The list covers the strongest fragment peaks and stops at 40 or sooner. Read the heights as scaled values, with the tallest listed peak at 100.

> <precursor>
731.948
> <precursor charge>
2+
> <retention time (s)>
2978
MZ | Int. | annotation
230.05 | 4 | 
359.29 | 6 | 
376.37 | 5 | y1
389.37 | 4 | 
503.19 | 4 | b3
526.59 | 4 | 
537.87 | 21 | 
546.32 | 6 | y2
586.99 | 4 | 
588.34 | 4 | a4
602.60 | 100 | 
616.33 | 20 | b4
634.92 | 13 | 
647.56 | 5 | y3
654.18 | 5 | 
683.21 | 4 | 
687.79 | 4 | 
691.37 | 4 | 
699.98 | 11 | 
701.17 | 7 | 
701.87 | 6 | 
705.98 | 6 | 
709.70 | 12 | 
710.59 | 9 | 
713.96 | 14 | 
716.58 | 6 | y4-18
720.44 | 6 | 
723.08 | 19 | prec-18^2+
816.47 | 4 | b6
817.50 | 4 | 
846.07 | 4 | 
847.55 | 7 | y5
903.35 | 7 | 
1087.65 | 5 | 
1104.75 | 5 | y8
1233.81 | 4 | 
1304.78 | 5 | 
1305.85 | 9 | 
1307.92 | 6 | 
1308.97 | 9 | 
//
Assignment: (tmt)-ESGLISTK(ac)K(tmt)
Assignment confidence: almost certain, 99%
Modifications: a TMT 6/10/11-plex tag on the N-terminus, acetylation on K8 and a TMT 6/10/11-plex tag on K9
Elemental formula: C59[13C]8H117N13[15N]2O20
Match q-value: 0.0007
From protein: p21-activated protein kinase-interacting protein 1 (PAK1IP1, Q9NWT1)
Measured neutral mass: 1461.881 Da
Residues whose order the peaks leave open: S2-G3, I5-S6

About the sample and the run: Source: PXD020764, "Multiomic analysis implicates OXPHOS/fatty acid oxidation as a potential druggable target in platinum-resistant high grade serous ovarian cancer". The sample analysed here came from Homo sapiens. Peptides were produced with trypsin as the protease. Acquired on Orbitrap Fusion with CID. The fragment scans are low resolution (about ±0.5 m/z).